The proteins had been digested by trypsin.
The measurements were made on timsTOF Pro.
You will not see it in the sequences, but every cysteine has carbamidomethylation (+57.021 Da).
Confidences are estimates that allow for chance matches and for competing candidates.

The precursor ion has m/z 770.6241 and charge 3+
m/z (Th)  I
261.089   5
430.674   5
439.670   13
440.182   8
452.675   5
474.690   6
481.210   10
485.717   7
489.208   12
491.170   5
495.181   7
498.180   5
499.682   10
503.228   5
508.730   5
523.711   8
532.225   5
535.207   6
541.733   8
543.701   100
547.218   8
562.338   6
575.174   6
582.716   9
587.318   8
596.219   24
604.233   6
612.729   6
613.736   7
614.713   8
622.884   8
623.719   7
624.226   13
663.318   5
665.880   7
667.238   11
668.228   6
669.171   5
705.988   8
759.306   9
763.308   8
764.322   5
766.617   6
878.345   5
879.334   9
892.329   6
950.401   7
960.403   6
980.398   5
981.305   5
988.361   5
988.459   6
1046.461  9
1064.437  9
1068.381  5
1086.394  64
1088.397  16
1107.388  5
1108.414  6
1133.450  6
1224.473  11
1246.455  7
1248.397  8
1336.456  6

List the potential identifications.
* DVKCDMEVSCPDDYTCCR, 99%

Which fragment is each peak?
m/z 495.18: y3 +CCR
m/z 596.22: y4 +T
m/z 759.31: y5 +Y
m/z 1086.39: y8 +PDD
m/z 543.70: y8^2
m/z 623.72: y9^2 +C
m/z 667.24: y10^2 +S
m/z 503.23: b4
m/z 878.35: b7 +DME
m/z 439.67: b7^2
m/z 489.21: b8^2 +V
m/z 1064.44: b9 +S
m/z 1224.47: b10 +C
m/z 612.73: b10^2
m/z 988.36: b16^2
m/z 1068.38: b17^2 +C
m/z 614.71: y9-18^2
m/z 430.67: b7-18^2
m/z 523.71: b9-18^2
m/z 604.23: b10-17^2
m/z 261.09: internal ME

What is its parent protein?
Granulin precursor (GRN, A0AC11BFY1), residues 275 to 292 (other genes whose proteins hold it: 1).

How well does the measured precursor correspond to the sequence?
That is an error of -1.0 ppm, since the calculated m/z is 770.6248.

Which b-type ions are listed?
b4, b7, b8, b9, b10, b16 and b17.